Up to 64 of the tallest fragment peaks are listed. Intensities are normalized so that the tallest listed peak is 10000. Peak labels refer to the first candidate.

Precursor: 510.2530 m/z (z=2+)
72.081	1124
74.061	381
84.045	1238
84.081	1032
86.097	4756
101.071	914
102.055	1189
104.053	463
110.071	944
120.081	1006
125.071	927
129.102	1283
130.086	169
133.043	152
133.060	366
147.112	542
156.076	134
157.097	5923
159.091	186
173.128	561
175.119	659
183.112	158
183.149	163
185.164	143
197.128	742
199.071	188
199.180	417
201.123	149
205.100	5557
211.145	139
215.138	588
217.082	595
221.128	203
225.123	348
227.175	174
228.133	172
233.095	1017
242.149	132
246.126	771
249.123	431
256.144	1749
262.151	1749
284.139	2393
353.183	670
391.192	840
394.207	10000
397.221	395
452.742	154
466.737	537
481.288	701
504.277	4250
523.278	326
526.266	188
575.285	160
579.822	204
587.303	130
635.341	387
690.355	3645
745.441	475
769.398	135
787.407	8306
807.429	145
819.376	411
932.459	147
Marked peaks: 175.119 [y1] | 262.151 [y2] | 391.192 [y3] | 504.277 [y4] | 690.355 [y5] | 787.407 [y6] | 394.207 [y6++] | 233.095 [b2] | 769.398 [y6-H2O] | 74.061 [a1] | 205.100 [a2] | 199.071 [internal ES-H2O] | 217.082 [internal ES] | 256.144 [internal PW-CO] | 284.139 [internal PW] | 397.221 [internal PWL] | 526.266 [internal PWLE] | 84.045 [Imm-E-H2O] | 86.097 [Imm-L/I] | 102.055 [Imm-E] | 104.053 [Imm-M] | 159.091 [Imm-W]
Peptide: TMPWLESR
Probability correct: 99%
Modified residues: none
Precursor error: +0.8 ppm
Explained intensity: 67%
Bond coverage: 6 of 7
Protein: Alpha-actinin, sarcomeric (NEZAVI_LOCUS11370, A0A9P0HIU8)
Residues: 228-235
Taxon: Nezara viridula
Observed mass: 1018.491 Da
Residues whose order the peaks leave open: T1-M2

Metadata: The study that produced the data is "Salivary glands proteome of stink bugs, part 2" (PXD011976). Derived from Nezara viridula. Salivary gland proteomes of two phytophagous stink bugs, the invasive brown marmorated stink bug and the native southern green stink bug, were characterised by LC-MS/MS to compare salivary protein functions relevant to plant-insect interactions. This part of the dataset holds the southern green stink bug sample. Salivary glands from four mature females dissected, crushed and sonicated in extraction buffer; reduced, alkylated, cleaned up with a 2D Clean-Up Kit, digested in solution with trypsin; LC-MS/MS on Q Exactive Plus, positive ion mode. Experimental condition: material: salivary glands; sex and stage: mature female; extract: soluble protein extract, trypsin digest. The sample was digested using trypsin. Instrument: Q Exactive Plus.